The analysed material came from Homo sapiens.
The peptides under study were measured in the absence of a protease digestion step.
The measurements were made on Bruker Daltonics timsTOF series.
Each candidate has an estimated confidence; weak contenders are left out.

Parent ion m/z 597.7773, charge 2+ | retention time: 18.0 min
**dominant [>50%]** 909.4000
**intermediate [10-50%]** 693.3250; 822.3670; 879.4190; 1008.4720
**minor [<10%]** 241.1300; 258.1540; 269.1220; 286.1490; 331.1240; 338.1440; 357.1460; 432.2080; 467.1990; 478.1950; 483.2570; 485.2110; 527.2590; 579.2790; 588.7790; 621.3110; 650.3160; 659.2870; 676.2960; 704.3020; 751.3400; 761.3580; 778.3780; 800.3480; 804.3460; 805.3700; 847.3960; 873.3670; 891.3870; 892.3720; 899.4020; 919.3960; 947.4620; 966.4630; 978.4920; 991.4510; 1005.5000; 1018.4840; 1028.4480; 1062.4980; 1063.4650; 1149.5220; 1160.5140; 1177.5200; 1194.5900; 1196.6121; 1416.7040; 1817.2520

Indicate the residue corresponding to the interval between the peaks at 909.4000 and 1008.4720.
Taking the difference yields 99.0720, in agreement with valine (V), residue mass 99.0684.

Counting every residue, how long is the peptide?
Its length is 9 residues.

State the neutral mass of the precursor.
The calculation (m/z − 1.00728) × 2 returns 1193.540 Da.

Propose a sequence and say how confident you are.
WVSENFQER
Probability: 0.99

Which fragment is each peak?
258.1540,a2
286.1490,b2
331.1240,int. SEN
432.2080,y3
478.1950,int. SENF
579.2790,y4
588.7790,p-18^2
676.2960,y5-17
693.3250,y5
804.3460,y6-18
822.3670,y6
873.3670,b7-18
891.3870,b7
892.3720,y7-17
909.4000,y7
991.4510,y8-17
1008.4720,y8